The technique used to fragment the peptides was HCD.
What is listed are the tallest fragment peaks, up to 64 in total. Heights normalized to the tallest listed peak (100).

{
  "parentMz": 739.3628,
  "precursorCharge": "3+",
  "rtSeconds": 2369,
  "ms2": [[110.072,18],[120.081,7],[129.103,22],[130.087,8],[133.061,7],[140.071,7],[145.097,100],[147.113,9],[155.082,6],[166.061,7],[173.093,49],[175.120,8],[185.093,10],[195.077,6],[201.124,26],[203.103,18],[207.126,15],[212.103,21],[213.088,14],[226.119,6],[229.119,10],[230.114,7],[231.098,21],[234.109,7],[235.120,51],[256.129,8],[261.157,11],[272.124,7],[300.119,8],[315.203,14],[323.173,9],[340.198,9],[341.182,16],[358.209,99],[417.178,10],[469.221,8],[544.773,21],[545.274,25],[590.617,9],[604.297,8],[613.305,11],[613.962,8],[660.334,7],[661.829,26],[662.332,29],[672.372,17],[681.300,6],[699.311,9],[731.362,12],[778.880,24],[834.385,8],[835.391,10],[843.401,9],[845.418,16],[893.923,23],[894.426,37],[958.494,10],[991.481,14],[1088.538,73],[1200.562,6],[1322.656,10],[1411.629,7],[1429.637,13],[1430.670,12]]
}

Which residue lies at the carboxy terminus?
Lysine, i.e. K.

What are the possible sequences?
TRTATESFPHPGFN(+0.98)NSLPNK, probability 95%

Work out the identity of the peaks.
110.072 = immonium H, 120.081 = immonium F, 129.103 = y1-H2O, 130.087 = y1-NH3, 145.097 = internal-TA-CO, 147.113 = y1, 155.082 = internal-PG, 173.093 = internal-TA, 201.124 = internal-SL, 203.103 = internal-TE-CO, 207.126 = internal-PH-CO, 212.103 = internal-PN, 213.088 = internal-TE-H2O, 231.098 = internal-TE, 235.120 = internal-PH, 261.157 = y2, 340.198 = y3-H2O, 341.182 = y3-NH3, 358.209 = y3, 417.178 = internal-PGFN(+0.98), 469.221 = internal-SFPH, 544.773 = y10++, 545.274 = y10++ isotope, 604.297 = b11-H2O++, 613.305 = b11++, 660.334 = b6, 661.829 = y12++, 662.332 = y12++ isotope, 672.372 = y6, 778.880 = y14++, 834.385 = y15-H2O++, 843.401 = y15++, 893.923 = y16++, 894.426 = b8, 991.481 = b9, 1088.538 = y10, 1322.656 = y12

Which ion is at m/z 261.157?
That's y2 at m/z 261.157, in other words the last 2 residues (NK), charge 1+.